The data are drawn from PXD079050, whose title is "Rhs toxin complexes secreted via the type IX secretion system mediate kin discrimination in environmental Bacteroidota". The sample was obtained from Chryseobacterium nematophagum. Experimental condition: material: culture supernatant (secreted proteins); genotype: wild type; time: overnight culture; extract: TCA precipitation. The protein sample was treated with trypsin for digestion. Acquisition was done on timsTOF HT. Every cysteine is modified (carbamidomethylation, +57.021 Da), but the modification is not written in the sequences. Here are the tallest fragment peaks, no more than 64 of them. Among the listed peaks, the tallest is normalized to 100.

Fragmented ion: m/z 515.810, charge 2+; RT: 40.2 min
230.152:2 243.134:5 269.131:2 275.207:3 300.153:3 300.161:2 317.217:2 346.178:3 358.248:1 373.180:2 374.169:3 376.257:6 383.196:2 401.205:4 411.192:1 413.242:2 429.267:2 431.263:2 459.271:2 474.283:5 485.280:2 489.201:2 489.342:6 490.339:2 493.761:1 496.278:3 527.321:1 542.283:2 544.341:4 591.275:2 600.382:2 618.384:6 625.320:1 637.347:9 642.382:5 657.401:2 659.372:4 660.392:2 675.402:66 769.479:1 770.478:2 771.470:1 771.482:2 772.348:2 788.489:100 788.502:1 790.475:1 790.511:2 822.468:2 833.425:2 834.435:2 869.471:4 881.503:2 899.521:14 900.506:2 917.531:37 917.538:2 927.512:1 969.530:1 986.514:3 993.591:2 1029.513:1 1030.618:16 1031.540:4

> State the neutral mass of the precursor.
1029.605 Da, from (m/z − 1.00728) × 2.

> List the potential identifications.
1. IEIGEITKK [99%]

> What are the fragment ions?
230.152 [TK internal]; 243.134 [b2]; 275.207 [y2]; 300.153 [EIG internal]; 358.248 [y3-H2O]; 376.257 [y3]; 401.205 [GEIT internal]; 413.242 [b4]; 459.271 [y8++]; 489.342 [y4]; 542.283 [b5]; 618.384 [y5]; 657.401 [y6-H2O]; 675.402 [y6]; 770.478 [y7-H2O]; 771.470 [y7-NH3]; 788.489 [y7]; 899.521 [y8-H2O]; 900.506 [y8-NH3]; 917.531 [y8]; 1030.618 [p]